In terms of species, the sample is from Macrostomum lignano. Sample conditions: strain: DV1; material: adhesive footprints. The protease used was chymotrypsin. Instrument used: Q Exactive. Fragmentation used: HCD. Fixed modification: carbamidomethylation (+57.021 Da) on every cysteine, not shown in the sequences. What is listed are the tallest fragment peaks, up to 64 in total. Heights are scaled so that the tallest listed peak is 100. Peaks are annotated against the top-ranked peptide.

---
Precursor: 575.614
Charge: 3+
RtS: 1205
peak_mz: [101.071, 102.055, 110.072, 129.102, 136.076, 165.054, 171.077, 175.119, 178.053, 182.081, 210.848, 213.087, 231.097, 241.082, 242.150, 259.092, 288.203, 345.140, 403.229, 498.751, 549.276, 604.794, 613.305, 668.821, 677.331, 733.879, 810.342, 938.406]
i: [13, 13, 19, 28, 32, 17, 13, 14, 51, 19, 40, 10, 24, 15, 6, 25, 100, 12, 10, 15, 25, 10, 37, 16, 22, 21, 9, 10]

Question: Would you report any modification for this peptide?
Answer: No reportable modification.

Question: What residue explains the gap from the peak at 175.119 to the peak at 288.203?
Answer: Between the peaks lies a gap of 113.084, matching leucine or isoleucine (L/I), for which the residue mass is 113.084.

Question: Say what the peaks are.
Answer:
175.12 y1 +R
288.20 y2 +L
403.23 y3 +D
498.75 y9++
549.28 y10++ +T
613.31 y11++ +Q
677.33 y12++ +Q
733.88 y13++ +L
259.09 b2 +EE
604.79 y11-NH3++
668.82 y12-NH3++
241.08 b2-H2O
102.06 a1
231.10 a2
242.15 int LQ
101.07 imm. Q
110.07 imm. H

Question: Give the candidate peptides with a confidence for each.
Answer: EELQQTAGRHGDDLR (99%)

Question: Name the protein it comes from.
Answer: Keratin, type II cytoskeletal 5 (KRT5, P13647, Homo sapiens), residues 366 to 380.